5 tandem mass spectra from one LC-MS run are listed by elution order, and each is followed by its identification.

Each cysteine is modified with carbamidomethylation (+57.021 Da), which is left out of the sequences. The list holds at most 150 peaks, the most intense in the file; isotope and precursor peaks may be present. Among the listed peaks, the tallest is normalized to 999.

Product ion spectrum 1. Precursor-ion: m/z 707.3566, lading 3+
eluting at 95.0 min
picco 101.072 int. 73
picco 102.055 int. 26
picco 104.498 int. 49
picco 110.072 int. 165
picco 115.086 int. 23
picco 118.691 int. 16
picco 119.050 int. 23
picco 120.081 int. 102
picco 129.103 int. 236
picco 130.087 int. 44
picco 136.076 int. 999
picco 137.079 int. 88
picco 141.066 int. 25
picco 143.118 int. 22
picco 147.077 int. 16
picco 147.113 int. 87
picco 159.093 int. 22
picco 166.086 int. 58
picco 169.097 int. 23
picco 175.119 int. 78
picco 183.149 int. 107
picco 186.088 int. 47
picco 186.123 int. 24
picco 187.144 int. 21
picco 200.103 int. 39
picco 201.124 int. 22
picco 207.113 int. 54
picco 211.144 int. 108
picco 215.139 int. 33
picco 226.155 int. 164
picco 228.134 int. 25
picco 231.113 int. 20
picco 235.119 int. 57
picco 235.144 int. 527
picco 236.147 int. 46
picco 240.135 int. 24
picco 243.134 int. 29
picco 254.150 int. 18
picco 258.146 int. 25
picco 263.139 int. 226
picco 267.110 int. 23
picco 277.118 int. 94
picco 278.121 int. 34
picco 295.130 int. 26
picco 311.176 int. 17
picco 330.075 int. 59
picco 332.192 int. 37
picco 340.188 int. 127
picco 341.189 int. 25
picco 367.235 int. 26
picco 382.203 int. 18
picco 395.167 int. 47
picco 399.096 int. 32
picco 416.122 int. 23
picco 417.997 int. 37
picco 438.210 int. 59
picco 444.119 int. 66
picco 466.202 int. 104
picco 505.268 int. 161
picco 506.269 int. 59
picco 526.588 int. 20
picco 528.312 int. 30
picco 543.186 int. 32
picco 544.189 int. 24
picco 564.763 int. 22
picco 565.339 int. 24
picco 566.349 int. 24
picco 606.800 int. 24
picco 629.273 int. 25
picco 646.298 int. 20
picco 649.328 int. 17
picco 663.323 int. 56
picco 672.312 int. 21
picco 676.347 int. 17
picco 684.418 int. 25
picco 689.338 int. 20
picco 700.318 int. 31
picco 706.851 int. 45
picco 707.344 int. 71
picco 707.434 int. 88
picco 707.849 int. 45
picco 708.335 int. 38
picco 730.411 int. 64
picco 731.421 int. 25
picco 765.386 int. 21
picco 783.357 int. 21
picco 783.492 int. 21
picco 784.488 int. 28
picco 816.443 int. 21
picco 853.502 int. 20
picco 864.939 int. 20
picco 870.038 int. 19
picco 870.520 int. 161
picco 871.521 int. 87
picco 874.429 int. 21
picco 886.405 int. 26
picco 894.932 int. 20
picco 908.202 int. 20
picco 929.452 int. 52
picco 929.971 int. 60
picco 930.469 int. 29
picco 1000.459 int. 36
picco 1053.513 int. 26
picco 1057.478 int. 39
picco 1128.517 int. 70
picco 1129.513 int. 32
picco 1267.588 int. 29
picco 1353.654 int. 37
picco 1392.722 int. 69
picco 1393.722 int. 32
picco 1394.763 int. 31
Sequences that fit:
- VYAGAEHPHTAQQPKPLEF - 90%
Calculated monoisotopic mass: 2119.0487 Da
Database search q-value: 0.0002
Assignments: 166.086: y1+, 295.130: y2+, 505.268: y4+, 730.411: y6+, 1392.722: y12+, 765.386: y13++, 929.452: y17++, 263.139: b2+, 277.118: y2-H2O+, 235.144: a2+, 183.149: int. PL-CO, 200.103: int. AQ, 211.144: int. PL, 215.139: int. LE-CO, 226.155: int. PK, 235.119: int. HP, 243.134: int. LE, 267.110: int. EH, 340.188: int. PLE, 395.167: int. GAEH, 438.210: int. HTAQ, 663.323: int. PHTAQQ, 101.072: imm. Q, 102.055: imm. E, 110.072: imm. H, 120.081: imm. F, 136.076: imm. Y, 137.079: imm. Y 13C, 236.147: a2+ 13C, 278.121: y2-H2O+ 13C, 341.189: int. PLE 13C, 506.269: y4+ 13C, 731.421: y6+ 13C, 1393.722: y12+ 13C

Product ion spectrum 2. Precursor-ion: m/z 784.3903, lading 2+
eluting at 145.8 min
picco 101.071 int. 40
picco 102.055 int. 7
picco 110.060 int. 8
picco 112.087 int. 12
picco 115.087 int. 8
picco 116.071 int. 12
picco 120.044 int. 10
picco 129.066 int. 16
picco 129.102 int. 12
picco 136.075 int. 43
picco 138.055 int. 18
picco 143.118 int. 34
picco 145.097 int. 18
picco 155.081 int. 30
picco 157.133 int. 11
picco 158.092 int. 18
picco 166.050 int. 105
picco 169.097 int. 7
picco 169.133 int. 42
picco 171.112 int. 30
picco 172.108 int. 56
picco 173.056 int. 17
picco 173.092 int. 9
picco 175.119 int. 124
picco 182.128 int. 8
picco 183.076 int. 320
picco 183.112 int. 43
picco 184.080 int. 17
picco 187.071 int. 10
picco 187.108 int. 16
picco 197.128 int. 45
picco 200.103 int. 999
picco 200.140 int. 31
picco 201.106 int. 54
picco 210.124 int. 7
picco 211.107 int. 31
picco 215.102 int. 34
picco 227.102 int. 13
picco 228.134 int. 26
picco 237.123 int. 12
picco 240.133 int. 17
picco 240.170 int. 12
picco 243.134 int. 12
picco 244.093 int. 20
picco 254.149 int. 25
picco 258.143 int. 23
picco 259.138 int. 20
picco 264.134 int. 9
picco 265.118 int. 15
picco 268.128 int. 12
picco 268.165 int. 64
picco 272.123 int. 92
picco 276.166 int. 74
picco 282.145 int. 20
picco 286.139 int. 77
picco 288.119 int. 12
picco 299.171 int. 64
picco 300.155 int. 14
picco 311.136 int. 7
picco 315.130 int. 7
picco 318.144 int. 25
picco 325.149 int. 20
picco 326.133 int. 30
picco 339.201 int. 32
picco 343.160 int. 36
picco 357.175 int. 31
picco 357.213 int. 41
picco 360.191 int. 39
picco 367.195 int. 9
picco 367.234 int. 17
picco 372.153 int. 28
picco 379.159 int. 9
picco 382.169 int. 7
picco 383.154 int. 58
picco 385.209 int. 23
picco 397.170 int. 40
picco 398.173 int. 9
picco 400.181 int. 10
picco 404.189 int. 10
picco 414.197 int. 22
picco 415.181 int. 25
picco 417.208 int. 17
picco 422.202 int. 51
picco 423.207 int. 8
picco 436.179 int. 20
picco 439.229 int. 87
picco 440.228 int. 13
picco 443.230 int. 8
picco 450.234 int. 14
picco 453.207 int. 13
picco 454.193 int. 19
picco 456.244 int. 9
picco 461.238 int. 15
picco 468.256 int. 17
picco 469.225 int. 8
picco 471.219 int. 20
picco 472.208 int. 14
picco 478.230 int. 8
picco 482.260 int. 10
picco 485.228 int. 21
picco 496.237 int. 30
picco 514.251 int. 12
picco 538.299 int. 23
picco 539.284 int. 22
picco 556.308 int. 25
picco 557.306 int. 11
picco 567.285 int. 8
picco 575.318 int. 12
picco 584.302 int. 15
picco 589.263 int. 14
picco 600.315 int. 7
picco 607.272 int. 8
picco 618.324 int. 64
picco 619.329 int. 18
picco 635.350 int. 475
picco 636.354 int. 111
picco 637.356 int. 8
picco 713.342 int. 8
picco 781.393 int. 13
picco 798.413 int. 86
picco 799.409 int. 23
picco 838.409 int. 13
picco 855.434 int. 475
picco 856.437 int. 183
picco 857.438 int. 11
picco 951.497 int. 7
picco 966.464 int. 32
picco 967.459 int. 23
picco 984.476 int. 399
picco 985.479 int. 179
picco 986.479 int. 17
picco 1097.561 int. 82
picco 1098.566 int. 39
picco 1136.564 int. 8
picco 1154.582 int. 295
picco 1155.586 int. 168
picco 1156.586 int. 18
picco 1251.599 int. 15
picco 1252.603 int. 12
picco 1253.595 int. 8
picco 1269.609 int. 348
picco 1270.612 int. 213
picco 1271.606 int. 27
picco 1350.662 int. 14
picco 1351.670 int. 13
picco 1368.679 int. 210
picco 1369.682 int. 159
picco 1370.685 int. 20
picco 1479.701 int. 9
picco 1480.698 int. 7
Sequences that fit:
- AQVDGLEGYPVYTR - 99%
Calculated monoisotopic mass: 1566.7678 Da
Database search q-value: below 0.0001
Assignments: 175.119: y1+, 276.166: y2+, 439.229: y3+, 538.299: y4+, 635.350: y5+, 798.413: y6+, 855.434: y7+, 984.476: y8+, 1097.561: y9+, 1154.582: y10+, 1269.609: y11+, 1368.679: y12+, 200.103: b2+, 299.171: b3+, 414.197: b4+, 471.219: b5+, 584.302: b6+, 713.342: b7+, 158.092: y1-NH3+, 259.138: y2-NH3+, 422.202: y3-NH3+, 618.324: y5-NH3+, 781.393: y6-NH3+, 838.409: y7-NH3+, 966.464: y8-H2O+, 1136.564: y10-H2O+, 1251.599: y11-H2O+, 1350.662: y12-H2O+, 1479.701: y13-NH3+, 183.076: b2-NH3+, 282.145: b3-NH3+, 397.170: b4-NH3+, 453.207: b5-H2O+, 454.193: b5-NH3+, 172.108: a2+, 556.308: a6+, 143.118: int. GL-CO, 169.133: int. PV-CO, 171.112: int. GL, 173.056: int. DG, 187.071: int. EG, 187.108: int. VD-CO, 197.128: int. PV, 200.140: int. QV-CO, 215.102: int. VD, 228.134: int. QV, 237.123: int. YT-CO, 243.134: int. LE, 265.118: int. YT, 272.123: int. VDG, 286.139: int. DGL, 300.155: int. GLE, 318.144: int. GYP, 343.160: int. QVD, 357.175: int. GLEG, 360.191: int. YPV, 385.209: int. VDGL, 400.181: int. QVDG, 415.181: int. DGLE, 461.238: int. PVYT, 101.071: imm. Q, 102.055: imm. E, 112.087: imm. R-NH3, 136.075: imm. Y, 184.080: b2-NH3+ 13C, 201.106: b2+ 13C, 398.173: b4-NH3+ 13C, 423.207: y3-NH3+ 13C, 557.306: a6+ 13C, 619.329: y5-NH3+ 13C, 636.354: y5+ 13C, 637.356: y5+ 13C2, 799.409: y6+ 13C, 856.437: y7+ 13C, 857.438: y7+ 13C2, 967.459: y8-H2O+ 13C, 985.479: y8+ 13C, 986.479: y8+ 13C2, 1098.566: y9+ 13C, 1155.586: y10+ 13C, 1156.586: y10+ 13C2, 1252.603: y11-H2O+ 13C, 1270.612: y11+ 13C, 1271.606: y11+ 13C2, 1351.670: y12-H2O+ 13C, 1369.682: y12+ 13C, 1370.685: y12+ 13C2, 1480.698: y13-NH3+ 13C

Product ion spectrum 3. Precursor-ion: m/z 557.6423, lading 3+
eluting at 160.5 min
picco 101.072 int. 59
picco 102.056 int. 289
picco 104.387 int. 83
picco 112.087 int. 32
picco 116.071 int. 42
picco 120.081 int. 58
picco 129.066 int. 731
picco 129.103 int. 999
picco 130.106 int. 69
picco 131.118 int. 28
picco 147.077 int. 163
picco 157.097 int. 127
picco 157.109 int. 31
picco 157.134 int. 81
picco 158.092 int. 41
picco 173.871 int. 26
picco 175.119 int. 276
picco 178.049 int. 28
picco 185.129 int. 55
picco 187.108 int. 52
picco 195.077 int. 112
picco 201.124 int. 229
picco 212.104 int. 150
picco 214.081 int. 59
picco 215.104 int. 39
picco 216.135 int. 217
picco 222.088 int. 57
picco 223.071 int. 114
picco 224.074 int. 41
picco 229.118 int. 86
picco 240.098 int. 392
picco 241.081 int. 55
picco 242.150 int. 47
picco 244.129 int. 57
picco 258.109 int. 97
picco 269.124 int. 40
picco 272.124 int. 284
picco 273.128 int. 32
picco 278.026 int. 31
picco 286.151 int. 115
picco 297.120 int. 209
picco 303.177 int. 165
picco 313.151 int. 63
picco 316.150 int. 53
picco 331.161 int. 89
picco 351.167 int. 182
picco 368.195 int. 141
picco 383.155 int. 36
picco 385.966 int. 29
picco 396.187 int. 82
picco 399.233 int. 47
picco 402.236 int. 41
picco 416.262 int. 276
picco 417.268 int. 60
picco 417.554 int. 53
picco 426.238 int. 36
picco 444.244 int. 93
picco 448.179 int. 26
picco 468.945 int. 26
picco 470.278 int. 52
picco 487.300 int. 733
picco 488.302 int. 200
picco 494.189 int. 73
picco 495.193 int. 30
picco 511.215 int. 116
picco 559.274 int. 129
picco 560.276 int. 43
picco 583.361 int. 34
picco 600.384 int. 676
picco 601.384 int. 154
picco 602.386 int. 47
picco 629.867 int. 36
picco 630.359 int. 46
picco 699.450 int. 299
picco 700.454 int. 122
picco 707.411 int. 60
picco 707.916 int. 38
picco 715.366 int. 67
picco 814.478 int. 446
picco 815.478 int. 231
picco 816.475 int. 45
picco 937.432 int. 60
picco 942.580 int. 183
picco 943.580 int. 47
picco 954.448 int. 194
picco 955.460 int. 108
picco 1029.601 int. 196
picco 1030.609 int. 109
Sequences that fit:
- EQGVDLSKDVLALQR - 99%
Calculated monoisotopic mass: 1669.8999 Da
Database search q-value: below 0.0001
Assignments: 175.119: y1+, 303.177: y2+, 416.262: y3+, 487.300: y4+, 600.384: y5+, 699.450: y6+, 814.478: y7+, 942.580: y8+, 1029.601: y9+, 707.411: y13++, 258.109: b2+, 157.109: y1-H2O+, 158.092: y1-NH3+, 286.151: y2-NH3+, 399.233: y3-NH3+, 470.278: y4-NH3+, 583.361: y5-NH3+, 240.098: b2-H2O+, 241.081: b2-NH3+, 297.120: b3-H2O+, 396.187: b4-H2O+, 511.215: b5-H2O+, 954.448: b9-H2O+, 102.056: a1+, 129.103: int. GV-CO, 157.097: int. GV, 157.134: int. LA-CO, 185.129: int. LA, 187.108: int. VD-CO, 201.124: int. LS, 215.104: int. VD, 216.135: int. SK, 229.118: int. DL, 242.150: int. LQ, 244.129: int. KD, 272.124: int. GVD, 313.151: int. SKD-H2O, 316.150: int. DLS, 331.161: int. SKD, 444.244: int. DLSK, 101.072: imm. Q, 112.087: imm. R-NH3, 130.106: int. GV-CO 13C, 273.128: int. GVD 13C, 417.268: y3+ 13C, 488.302: y4+ 13C, 601.384: y5+ 13C, 602.386: y5+ 13C2, 700.454: y6+ 13C, 707.916: y13++ 13C, 815.478: y7+ 13C, 816.475: y7+ 13C2, 943.580: y8+ 13C, 955.460: b9-H2O+ 13C, 1030.609: y9+ 13C

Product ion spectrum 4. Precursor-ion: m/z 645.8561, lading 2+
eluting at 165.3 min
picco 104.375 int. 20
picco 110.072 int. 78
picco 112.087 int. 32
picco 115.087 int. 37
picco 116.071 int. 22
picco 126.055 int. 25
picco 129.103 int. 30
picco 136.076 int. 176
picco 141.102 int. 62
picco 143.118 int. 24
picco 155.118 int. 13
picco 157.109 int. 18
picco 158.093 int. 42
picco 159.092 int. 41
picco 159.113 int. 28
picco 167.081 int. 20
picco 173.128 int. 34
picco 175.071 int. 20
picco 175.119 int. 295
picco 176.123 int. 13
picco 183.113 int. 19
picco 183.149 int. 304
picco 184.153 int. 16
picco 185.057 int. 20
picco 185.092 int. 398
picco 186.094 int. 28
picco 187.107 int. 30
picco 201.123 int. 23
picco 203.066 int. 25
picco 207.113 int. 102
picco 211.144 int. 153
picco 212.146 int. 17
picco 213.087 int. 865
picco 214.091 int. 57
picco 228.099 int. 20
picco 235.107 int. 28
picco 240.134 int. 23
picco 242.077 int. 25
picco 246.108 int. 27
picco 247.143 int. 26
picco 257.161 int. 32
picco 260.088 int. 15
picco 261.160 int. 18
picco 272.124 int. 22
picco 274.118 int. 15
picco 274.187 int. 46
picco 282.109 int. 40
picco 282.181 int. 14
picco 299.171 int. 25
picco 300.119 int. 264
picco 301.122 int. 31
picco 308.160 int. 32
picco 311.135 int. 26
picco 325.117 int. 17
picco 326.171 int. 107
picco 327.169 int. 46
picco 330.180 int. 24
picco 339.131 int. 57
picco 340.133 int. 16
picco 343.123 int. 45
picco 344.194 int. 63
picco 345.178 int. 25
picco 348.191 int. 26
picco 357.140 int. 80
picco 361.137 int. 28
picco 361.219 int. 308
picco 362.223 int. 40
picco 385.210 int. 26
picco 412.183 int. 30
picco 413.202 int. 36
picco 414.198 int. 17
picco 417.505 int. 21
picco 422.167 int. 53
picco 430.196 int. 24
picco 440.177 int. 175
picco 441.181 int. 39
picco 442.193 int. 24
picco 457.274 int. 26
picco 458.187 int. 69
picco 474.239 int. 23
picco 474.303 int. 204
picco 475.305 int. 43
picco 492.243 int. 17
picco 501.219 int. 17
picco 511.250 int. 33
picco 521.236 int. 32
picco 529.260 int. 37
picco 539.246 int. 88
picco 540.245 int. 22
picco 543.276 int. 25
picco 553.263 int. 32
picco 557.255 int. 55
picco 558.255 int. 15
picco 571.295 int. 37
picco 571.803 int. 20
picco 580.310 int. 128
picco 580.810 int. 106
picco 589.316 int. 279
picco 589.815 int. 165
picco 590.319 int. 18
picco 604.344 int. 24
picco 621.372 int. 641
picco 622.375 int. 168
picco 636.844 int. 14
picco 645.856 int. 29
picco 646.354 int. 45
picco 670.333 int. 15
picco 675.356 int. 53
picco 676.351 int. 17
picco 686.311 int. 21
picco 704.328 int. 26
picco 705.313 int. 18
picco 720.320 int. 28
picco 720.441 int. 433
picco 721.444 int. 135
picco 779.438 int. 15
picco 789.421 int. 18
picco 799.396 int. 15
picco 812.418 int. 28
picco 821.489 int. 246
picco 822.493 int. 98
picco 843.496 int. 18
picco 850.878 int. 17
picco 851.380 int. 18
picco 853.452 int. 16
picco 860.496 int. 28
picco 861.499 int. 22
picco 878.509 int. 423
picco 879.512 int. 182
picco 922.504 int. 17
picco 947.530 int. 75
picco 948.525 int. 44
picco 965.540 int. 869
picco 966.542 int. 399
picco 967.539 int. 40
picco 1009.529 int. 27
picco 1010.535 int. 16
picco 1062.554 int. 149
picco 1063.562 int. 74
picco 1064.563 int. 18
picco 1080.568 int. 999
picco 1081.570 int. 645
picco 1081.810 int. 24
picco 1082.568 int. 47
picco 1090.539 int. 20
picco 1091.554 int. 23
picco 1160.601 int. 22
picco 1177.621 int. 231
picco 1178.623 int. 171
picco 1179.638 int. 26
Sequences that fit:
- LPDSGTVFISVR - 99%
Calculated monoisotopic mass: 1289.6980 Da
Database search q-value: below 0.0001
Assignments: 175.119: y1+, 274.187: y2+, 361.219: y3+, 474.303: y4+, 621.372: y5+, 720.441: y6+, 821.489: y7+, 878.509: y8+, 965.540: y9+, 1080.568: y10+, 1177.621: y11+, 589.316: y11++, 211.144: b2+, 326.171: b3+, 413.202: b4+, 157.109: y1-H2O+, 158.093: y1-NH3+, 257.161: y2-NH3+, 344.194: y3-NH3+, 457.274: y4-NH3+, 604.344: y5-NH3+, 860.496: y8-H2O+, 947.530: y9-H2O+, 1062.554: y10-H2O+, 1160.601: y11-NH3+, 580.310: y11-H2O++, 308.160: b3-H2O+, 553.263: b6-H2O+, 799.396: b8-H2O+, 183.149: a2+, 385.210: a4+, 636.844: prec-H2O++, 645.856: prec++, 159.113: int. SV-CO, 173.128: int. TV-CO, 175.071: int. DS-CO, 183.113: int. TV-H2O, 185.057: int. DS-H2O, 185.092: int. PD-CO, 187.107: int. SV, 201.123: int. TV, 203.066: int. DS, 213.087: int. PD, 228.099: int. SGT-H2O, 242.077: int. DSG-H2O, 246.108: int. SGT, 247.143: int. VF, 260.088: int. DSG, 261.160: int. FI, 282.109: int. PDS-H2O, 300.119: int. PDS, 330.180: int. TVF-H2O, 345.178: int. SGTV, 348.191: int. TVF, 357.140: int. PDSG, 361.137: int. DSGT, 458.187: int. PDSGT, 557.255: int. PDSGTV, 112.087: imm. R-NH3, 176.123: y1+ 13C, 184.153: a2+ 13C, 186.094: int. PD-CO 13C, 212.146: b2+ 13C, 214.091: int. PD 13C, 301.122: int. PDS 13C, 362.223: y3+ 13C, 475.305: y4+ 13C, 558.255: int. PDSGTV 13C, 580.810: y11-H2O++ 13C, 589.815: y11++ 13C, 590.319: y11++ 13C2, 622.375: y5+ 13C, 646.354: prec++ 13C, 721.444: y6+ 13C, 822.493: y7+ 13C, 861.499: y8-H2O+ 13C, 879.512: y8+ 13C, 948.525: y9-H2O+ 13C, 966.542: y9+ 13C, 967.539: y9+ 13C2, 1063.562: y10-H2O+ 13C, 1064.563: y10-H2O+ 13C2, 1081.570: y10+ 13C, 1082.568: y10+ 13C2, 1178.623: y11+ 13C

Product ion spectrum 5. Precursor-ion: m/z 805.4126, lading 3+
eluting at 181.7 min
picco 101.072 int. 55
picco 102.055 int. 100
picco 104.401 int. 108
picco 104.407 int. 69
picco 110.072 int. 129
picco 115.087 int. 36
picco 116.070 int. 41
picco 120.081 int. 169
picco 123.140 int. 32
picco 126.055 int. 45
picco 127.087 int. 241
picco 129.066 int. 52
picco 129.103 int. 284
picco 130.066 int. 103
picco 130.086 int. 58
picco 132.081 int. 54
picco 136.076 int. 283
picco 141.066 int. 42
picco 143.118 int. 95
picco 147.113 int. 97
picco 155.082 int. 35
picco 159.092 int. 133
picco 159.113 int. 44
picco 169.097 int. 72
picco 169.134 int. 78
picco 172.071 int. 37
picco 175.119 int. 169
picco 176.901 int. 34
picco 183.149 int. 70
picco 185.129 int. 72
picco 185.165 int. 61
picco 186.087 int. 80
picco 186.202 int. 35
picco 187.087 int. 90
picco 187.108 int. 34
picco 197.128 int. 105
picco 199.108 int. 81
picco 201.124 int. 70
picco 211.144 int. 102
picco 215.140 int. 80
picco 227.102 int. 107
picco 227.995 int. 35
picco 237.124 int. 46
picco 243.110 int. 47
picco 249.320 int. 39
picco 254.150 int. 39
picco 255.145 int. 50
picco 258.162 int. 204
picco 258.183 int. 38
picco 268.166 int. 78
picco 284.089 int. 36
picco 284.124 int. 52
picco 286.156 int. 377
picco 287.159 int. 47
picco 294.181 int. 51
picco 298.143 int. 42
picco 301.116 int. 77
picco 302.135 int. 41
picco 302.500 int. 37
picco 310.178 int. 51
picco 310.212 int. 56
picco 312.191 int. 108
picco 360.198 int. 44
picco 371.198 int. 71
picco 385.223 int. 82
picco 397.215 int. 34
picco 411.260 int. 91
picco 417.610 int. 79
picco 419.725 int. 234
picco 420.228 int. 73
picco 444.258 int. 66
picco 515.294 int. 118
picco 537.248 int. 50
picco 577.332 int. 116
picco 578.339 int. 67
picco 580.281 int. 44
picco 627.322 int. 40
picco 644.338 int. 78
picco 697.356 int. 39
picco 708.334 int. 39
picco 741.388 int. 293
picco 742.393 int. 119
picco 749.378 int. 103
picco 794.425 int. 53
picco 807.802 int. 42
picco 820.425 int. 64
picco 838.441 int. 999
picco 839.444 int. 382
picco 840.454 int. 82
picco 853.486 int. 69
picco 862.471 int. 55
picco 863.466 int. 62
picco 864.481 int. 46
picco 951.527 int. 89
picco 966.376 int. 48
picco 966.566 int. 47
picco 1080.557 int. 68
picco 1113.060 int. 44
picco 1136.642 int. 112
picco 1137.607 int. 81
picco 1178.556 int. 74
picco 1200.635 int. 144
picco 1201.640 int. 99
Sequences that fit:
- VWVYKGDMLANGELPPEAATPR - 99%
Calculated monoisotopic mass: 2413.2100 Da
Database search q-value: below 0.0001
Assignments: 175.119: y1+, 444.258: y4+, 515.294: y5+, 644.338: y6+, 741.388: y7+, 371.198: y7++, 838.441: y8+, 419.725: y8++, 951.527: y9+, 286.156: b2+, 385.223: b3+, 255.145: y2-NH3+, 820.425: y8-H2O+, 258.162: a2+, 243.110: int. ANG, 301.116: int. NGE, 102.055: imm. E, 136.076: imm. Y, 159.092: imm. W, 287.159: b2+ 13C, 420.228: y8++ 13C, 742.393: y7+ 13C, 839.444: y8+ 13C, 840.454: y8+ 13C2

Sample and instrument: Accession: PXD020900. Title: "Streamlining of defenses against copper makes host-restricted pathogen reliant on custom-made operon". The sample derives from Bordetella bronchiseptica. Recorded for this sample: material: cells; medium: Stainer-Scholte medium. Digest: trypsin. Spectra were acquired on Q Exactive.